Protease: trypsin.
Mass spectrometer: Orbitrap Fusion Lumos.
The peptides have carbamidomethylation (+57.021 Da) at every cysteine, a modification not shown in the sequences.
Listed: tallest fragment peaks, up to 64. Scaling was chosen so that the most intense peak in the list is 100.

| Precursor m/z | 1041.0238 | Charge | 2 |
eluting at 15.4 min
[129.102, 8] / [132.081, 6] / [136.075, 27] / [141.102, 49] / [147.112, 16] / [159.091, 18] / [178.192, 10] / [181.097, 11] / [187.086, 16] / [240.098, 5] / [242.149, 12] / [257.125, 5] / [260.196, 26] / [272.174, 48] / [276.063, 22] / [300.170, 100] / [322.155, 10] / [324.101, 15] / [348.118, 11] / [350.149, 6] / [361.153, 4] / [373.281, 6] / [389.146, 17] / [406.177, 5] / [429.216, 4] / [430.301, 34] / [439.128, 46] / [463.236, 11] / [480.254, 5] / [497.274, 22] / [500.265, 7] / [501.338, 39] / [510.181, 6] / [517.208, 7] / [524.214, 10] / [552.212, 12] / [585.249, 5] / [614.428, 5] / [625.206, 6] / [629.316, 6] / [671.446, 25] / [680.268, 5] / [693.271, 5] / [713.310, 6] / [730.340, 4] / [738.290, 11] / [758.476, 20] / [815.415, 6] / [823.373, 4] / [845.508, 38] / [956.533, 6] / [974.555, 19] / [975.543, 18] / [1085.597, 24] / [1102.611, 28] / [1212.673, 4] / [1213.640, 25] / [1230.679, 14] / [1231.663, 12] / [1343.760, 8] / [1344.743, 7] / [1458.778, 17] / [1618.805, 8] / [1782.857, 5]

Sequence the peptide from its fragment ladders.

The precursor has m/z 1041.0238 and charge 2+, which gives a neutral mass of 2080.033 Da.

y series, read from the C-terminus, beginning at water plus a proton (19.018):
y1 147.112: +128.094 = K
y2 260.196: +113.084 = L/I
y3 373.281: +113.085 = L/I
y4 430.301: +57.020 = G
y5 501.338: +71.037 = A
y6 614.428: +113.090 = L/I
y7 671.446: +57.018 = G
y8 758.476: +87.030 = S
y9 845.508: +87.032 = S
y10 974.555: +129.047 = E
y11 1102.611: +128.056 = Q
y12 1230.679: +128.068 = Q
y13 1343.760: +113.081 = L/I
y14 1458.778: +115.018 = D
y15 1618.805: +160.027 = C(+57.02)
End of the y ladder to MH+: 462.24 = an unassigned stretch

b series read N-terminus first; origin at a proton (1.007):
b2 300.170: +299.163 = maybe L/I + W; order not shown
b3 463.236: +163.066 = Y
b5 738.290: +275.054 = maybe C(+57.02) + D; order not shown

Together the steps give [299.163]YCDLQQESSGLAGLLK, with each open stretch written as its mass. Read L as L or I.

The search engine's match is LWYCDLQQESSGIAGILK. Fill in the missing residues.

Gap 299.163 -> LW (299.163)
Total: 2080.030 Da calculated, 2080.033 Da from the precursor.

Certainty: almost certain
Fragment assignments: 129.10 y1-H2O, 136.08 imm. Y, 147.11 y1, 159.09 imm. W, 242.15 LQ internal, 257.13 QQ internal, 260.20 y2, 272.17 a2, 276.06 CD internal, 300.17 b2, 322.16 WY-CO internal, 324.10 YC internal, 350.15 WY internal, 373.28 y3, 389.15 CDL internal, 430.30 y4, 439.13 YCD internal, 463.24 b3, 501.34 y5, 510.18 WYC internal, 517.21 CDLQ internal, 552.21 YCDL internal, 614.43 y6, 625.21 WYCD internal, 671.45 y7, 738.29 b5, 758.48 y8, 845.51 y9, 956.53 y10-H2O, 974.56 y10, 1085.60 y11-NH3, 1102.61 y11, 1212.67 y12-H2O, 1213.64 y12-NH3, 1230.68 y12, 1343.76 y13, 1458.78 y14, 1618.81 y15